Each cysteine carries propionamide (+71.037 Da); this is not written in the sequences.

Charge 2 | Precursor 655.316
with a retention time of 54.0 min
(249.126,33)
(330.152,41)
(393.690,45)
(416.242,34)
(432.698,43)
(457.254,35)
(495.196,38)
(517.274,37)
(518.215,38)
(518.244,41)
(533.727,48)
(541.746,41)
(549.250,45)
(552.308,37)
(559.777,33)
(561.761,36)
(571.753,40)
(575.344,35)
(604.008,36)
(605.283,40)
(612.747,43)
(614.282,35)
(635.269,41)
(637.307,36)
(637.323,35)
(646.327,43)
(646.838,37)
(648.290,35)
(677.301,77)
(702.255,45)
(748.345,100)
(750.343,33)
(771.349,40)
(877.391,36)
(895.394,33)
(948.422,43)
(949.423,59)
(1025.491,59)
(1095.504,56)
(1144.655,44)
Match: LTFAEAQEACR (99%)
Mods: only the fixed ones | Formula: C55H88N16O19S | Matched intensity: 23% | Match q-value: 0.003 | Source protein: Neurocan core protein (NCAN, O14594) | Position in protein: 173-183 | Organism: Homo sapiens | Cleavage: one end was not made by the enzyme | Stretches of unproven order: L1-T2, E8-R11
Peak identities: 330.152 is y5-H2O++; 549.250 is y4; 677.301 is y5; 748.345 is y6; 877.391 is y7; 948.422 is y8; 1095.504 is y9

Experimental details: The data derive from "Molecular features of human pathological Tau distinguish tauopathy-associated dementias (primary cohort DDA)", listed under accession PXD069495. Organism of origin: Homo sapiens. Conditions of this sample: material: cerebral cortex; clinical group: Alzheimer disease; extract: sarkosyl-insoluble fraction. Proteolytic enzyme: trypsin. Mass spectrometer: timsTOF Pro.